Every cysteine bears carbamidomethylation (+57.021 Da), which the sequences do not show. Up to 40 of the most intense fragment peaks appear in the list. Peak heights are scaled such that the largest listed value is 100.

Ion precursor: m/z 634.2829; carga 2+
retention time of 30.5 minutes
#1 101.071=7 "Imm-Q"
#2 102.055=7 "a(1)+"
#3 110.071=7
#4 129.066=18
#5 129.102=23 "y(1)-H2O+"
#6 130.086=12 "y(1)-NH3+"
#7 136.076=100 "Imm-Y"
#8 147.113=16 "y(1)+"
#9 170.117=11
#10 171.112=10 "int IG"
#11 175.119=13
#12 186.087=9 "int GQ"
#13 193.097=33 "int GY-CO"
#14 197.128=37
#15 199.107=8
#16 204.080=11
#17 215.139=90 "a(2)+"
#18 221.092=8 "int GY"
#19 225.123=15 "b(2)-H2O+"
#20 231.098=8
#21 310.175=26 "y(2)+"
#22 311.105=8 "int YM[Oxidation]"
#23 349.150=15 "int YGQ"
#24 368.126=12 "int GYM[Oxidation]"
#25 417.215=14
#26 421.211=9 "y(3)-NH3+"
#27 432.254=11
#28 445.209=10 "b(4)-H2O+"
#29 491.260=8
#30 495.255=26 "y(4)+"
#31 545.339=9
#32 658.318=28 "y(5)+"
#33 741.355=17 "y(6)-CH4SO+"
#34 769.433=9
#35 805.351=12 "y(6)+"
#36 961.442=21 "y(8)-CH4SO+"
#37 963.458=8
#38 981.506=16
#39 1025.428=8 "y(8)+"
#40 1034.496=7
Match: EIGYM[Oxidation]YGQYK (strong)
Mods: oxidation on M5 | Molecular formula: C58H82N12O18S | Calculated mass: 1266.5591 Da | Precursor mass error: -6.2 ppm | Explained intensity: 73% | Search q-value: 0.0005 | Protein: Glutamate dehydrogenase (PHATRDRAFT_13951, B7G3X3) | Taxon: Phaeodactylum tricornutum
Apparently also in the isolation window: TPTEAAYDAPDSHISVAR (3+, m/z 634.31): 175.119 y(1)+, 199.107 b(2)+, 432.254 y(4)+, 545.339 y(5)+, 769.433 y(7)+, 981.506 y(9)+

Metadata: Derived from Phaeodactylum tricornutum. Sample details: strain: Pt1 CCMP2561; material: cells; time: 7 days. Peptides were produced with trypsin as the protease. Instrument used: Q Exactive HF. Fragmentation used: HCD.